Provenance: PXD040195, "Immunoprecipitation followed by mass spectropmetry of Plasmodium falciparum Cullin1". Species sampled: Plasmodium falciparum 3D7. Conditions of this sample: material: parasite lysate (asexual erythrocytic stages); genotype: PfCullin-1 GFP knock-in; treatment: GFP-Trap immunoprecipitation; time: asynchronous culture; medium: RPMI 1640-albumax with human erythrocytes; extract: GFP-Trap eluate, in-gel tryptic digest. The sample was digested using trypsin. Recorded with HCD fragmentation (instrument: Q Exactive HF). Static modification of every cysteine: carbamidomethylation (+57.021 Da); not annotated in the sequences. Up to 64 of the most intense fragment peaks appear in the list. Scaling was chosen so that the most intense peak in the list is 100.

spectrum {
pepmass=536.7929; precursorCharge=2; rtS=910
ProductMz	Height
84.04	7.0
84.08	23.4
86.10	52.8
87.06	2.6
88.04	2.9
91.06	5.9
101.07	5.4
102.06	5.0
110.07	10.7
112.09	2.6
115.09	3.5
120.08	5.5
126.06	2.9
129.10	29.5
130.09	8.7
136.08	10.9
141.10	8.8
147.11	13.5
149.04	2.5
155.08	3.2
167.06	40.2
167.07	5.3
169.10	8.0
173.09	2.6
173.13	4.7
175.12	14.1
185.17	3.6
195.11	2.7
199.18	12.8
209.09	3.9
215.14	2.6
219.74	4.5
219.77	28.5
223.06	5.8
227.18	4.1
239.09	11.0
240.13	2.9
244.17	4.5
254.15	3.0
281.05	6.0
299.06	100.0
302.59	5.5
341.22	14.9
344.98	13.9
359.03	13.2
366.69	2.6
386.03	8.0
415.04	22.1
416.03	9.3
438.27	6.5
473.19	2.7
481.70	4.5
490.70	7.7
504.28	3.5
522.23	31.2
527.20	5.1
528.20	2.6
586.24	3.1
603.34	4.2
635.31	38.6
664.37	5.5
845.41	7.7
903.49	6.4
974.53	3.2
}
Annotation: 84.08: K-NH3 immonium, 86.10: L/I immonium, 88.04: D immonium, 112.09: R-NH3 immonium, 129.10: y1-H2O, 130.09: y1-NH3, 136.08: Y immonium, 147.11: y1, 244.17: y2, 341.22: y3, 366.69: b6^2+, 438.27: y4, 522.23: b4, 635.31: b5
What it could be:
* RSYDIPPPK (98%)
Bonds covered: 5 of 8 | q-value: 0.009 | Protein: Phosphoglycerate mutase (PF3D7_1120100, Q8IIG6) | Position in protein: 117-125 | Species: Plasmodium falciparum | Measured neutral mass: 1071.571 Da